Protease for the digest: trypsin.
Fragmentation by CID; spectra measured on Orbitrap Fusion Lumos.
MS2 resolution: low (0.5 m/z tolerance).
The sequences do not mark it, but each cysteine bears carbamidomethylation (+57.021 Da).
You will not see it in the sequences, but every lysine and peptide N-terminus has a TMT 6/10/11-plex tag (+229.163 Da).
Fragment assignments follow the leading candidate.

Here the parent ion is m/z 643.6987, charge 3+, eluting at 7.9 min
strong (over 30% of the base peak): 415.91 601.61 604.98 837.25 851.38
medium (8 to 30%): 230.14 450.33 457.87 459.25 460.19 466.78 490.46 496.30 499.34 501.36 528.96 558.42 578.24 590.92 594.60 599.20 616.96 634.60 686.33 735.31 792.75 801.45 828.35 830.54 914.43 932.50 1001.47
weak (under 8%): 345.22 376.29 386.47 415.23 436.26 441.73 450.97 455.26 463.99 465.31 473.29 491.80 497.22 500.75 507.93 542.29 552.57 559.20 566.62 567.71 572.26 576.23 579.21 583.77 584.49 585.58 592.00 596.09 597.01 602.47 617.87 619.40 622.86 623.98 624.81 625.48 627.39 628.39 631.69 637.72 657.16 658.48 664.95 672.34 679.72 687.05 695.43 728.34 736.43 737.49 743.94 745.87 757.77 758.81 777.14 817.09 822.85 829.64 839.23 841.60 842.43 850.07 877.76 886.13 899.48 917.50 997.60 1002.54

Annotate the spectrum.
- y3++, 415.91
- y4-H3PO4++, 450.33
- b4, 932.50
- b4++, 466.78
- y4++, 499.34
- b4-H2O++, 457.87
- b5-H3PO4, 1001.47
- b5-H3PO4++, 501.36
- b6++, 599.20
- y6++, 735.31
- b4-H2O, 914.43
- y3, 830.54
- y1, 376.29
- b1, 345.22
- y4, 997.60
- b5-H3PO4 13C, 1002.54

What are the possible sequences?
DDKDS(ph)PKK
Confidence: secure
Alternative assignments: n/a

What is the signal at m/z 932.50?
What appears at m/z 932.50 is b4, namely the first 4 residues (DDKD), charge 1+.

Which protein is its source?
Sodium/potassium-transporting ATPase subunit alpha-3 (ATP1A3, P13637), residues 6 to 13.

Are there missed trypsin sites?
2 left uncut: after K3 and K7.